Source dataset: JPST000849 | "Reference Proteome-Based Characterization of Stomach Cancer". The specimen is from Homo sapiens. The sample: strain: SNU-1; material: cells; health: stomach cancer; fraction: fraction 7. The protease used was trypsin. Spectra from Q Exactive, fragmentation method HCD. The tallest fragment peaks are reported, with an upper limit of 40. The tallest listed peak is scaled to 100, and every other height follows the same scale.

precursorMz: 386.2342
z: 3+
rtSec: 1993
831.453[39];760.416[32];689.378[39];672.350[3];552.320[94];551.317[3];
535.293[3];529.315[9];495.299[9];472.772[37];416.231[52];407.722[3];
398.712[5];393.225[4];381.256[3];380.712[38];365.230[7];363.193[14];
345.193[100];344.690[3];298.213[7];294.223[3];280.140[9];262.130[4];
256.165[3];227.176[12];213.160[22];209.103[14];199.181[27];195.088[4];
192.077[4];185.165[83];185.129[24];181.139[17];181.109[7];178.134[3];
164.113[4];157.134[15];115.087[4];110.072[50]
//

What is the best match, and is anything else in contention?
VLIAAHGNSLR(+6.02), confident

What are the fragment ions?
110.072 immonium H | 157.134 int IA-CO | 164.113 y1-NH3 | 181.109 int AH-CO | 181.139 y1 | 185.129 int IA | 185.165 a2 | 195.088 int HG | 199.181 int LI-CO | 209.103 int AH | 213.160 b2 | 227.176 int LI | 256.165 int IAA | 280.140 int AAH | 294.223 y2 | 298.213 int LIA | 345.193 y6++ | 380.712 y7++ | 381.256 y3 | 393.225 int IAAH | 407.722 y8-NH3++ | 416.231 y8++ | 472.772 y9++ | 495.299 y4 | 529.315 y10++ | 535.293 y5-NH3 | 552.320 y5 | 672.350 y6-NH3 | 689.378 y6 | 760.416 y7 | 831.453 y8

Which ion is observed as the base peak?
You are looking at y6++ at m/z 345.193, which corresponds to the last 6 residues (HGNSLR), charge 2+.

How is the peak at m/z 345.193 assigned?
mz=345.193; ion=y6++; description=the last 6 residues (HGNSLR), charge 2+